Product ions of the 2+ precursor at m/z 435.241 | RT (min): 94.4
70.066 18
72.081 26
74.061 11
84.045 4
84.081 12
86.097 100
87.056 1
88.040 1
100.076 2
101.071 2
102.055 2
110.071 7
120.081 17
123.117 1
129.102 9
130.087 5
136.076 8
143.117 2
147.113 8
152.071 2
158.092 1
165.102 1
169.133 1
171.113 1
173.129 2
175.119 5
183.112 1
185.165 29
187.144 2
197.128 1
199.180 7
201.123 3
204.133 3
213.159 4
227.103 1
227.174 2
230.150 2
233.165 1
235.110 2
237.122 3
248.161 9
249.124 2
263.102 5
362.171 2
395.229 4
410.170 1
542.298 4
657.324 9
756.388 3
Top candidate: LVDFFTK (very strong, 99%)
Mods: none
Share of listed intensity explained: 75%
Backbone bonds with an ion: 6 of 6
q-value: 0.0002
Source protein: Acrosin (LOC115494525, A0A674HHK2)
Taxon: Taeniopygia guttata
Residues whose order the peaks leave open: none
Annotated peaks: {"immonium V": 72.081, "immonium T": 74.061, "immonium K-NH3": 84.081, "immonium L/I": 86.097, "immonium D": 88.040, "immonium F": 120.081, "y1-H2O": 129.102, "y1-NH3": 130.087, "y1": 147.113, "a2": 185.165, "b2": 213.159, "y2-H2O": 230.150, "internal DF-CO": 235.110, "y2": 248.161, "internal FT": 249.124, "internal DF": 263.102, "internal VDF": 362.171, "y3": 395.229, "internal DFF": 410.170, "y4": 542.298, "y5": 657.324, "y6": 756.388}

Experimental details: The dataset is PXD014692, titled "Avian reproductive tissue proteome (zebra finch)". Organism: Taeniopygia guttata. Sample conditions: run type: fraction series; extract: RIPA buffer protein extract, SDS-PAGE in-gel tryptic digest. Proteins were subjected to digestion with trypsin. Precursors were fragmented using HCD; instrument: Q Exactive.